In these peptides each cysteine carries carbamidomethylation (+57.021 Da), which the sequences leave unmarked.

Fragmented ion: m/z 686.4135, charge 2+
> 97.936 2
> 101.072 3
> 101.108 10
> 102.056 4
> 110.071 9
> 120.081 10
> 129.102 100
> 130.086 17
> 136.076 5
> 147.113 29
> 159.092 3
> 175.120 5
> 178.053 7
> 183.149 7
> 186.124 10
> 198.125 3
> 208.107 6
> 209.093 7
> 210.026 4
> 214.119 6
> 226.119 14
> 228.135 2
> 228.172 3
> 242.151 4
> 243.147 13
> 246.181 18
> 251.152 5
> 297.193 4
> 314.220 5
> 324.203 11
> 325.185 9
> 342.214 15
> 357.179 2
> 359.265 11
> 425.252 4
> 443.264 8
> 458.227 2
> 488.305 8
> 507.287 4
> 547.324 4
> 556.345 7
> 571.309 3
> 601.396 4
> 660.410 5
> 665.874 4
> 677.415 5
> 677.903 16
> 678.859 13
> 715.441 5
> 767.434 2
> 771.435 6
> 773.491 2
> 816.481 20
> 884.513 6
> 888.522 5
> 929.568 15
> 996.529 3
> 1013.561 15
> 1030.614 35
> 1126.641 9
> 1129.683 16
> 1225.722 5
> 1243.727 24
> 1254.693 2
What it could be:
1. KNVTLTNIELVK [almost certain]
PTMs: none
Molecular formula: C61H110N16O19
Calculated mass: 1370.8133 Da
Share of listed intensity explained: 80%
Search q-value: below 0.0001
Protein: Gelsolin-like domain-containing protein (NEMVEDRAFT_v1g243391, A7S7K4)
Organism: Nematostella vectensis
Neutral mass: 1370.812 Da
Order not fixed by the main ion series: none
Fragment matches:
101.108 → a1
102.056 → Imm-E
129.102 → y1-H2O
130.086 → y1-NH3
147.113 → y1
186.124 → int. NV-CO
214.119 → int. NV
226.119 → b2-NH3
228.135 → int. NI
228.172 → y2-H2O
243.147 → b2
246.181 → y2
314.220 → a3
324.203 → b3-H2O
325.185 → b3-NH3
342.214 → b3
357.179 → int. NIE
359.265 → y3
425.252 → b4-H2O
443.264 → b4
458.227 → int. TNIE
488.305 → y4
507.287 → b9++
556.345 → b5
601.396 → y5
677.415 → p-H2O++
677.903 → p-NH3++
715.441 → y6
771.435 → b7
816.481 → y7
884.513 → b8
929.568 → y8
996.529 → b9-NH3
1013.561 → b9
1030.614 → y9
1126.641 → b10
1129.683 → y10
1225.722 → b11
1243.727 → y11

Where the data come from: The analysed material came from Nematostella vectensis. Protease used: trypsin. Recorded with HCD fragmentation (instrument: Q Exactive).